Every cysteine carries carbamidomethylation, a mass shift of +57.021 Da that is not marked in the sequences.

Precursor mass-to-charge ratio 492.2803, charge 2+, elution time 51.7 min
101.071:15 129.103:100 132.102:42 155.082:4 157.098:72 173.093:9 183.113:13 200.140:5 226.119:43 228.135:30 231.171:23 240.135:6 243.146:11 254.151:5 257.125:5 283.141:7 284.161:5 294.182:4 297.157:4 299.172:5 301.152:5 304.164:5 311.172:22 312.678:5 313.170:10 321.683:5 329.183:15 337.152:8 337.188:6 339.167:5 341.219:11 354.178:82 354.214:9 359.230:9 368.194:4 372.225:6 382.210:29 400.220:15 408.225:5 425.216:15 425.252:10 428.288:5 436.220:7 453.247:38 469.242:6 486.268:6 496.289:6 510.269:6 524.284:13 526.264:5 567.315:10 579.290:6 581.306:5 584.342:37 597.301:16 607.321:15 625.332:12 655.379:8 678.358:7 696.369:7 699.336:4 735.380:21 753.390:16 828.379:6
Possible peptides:
- GVATAPQQVL	99%
Calculated monoisotopic mass: 982.5447 Da
Mass error: +1.3 ppm
Backbone bonds with an ion: 7 of 9
Protein match: Lysosomal alpha-glucosidase (GAA, P10253)
Protein positions: 908-917
Protein's organism: Homo sapiens
Measured neutral mass: 982.546 Da
Matched peaks:
101.071 15 imm Q
129.103 100 a2
132.102 42 y1
155.082 4 int AT-H2O
157.098 72 b2
173.093 9 int AT
183.113 13 ?
200.140 5 a3
226.119 43 int PQ
228.135 30 b3
231.171 23 y2
240.135 6 ?
243.146 11 ?
254.151 5 ?
257.125 5 int QQ
283.141 7 ?
284.161 5 ?
294.182 4 ?
297.157 4 int APQ
299.172 5 ?
301.152 5 ?
304.164 5 ?
311.172 22 b4-H2O
312.678 5 ?
313.170 10 ?
321.683 5 ?
329.183 15 b4
337.152 8 ?
337.188 6 ?
339.167 5 ?
341.219 11 y3-H2O
354.178 82 int PQQ
354.214 9 ?
359.230 9 y3
368.194 4 ?
372.225 6 a5
382.210 29 b5-H2O
400.220 15 b5
408.225 5 ?
425.216 15 int APQQ
425.252 10 ?
428.288 5 ?
436.220 7 ?
453.247 38 int PQQV
469.242 6 ?
486.268 6 ?
496.289 6 ?
510.269 6 ?
524.284 13 ?
526.264 5 ?
567.315 10 y5-NH3
579.290 6 ?
581.306 5 ?
584.342 37 y5
597.301 16 ?
607.321 15 b7-H2O
625.332 12 b7
655.379 8 y6
678.358 7 ?
696.369 7 ?
699.336 4 ?
735.380 21 b8-H2O
753.390 16 b8
828.379 6 ?

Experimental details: The sample is from Homo sapiens. Sample details: method: Orbitrap Fusion Lumos, chymotrypsin digest, EThcD. Digestion protease: chymotrypsin. Fragmented using HCD.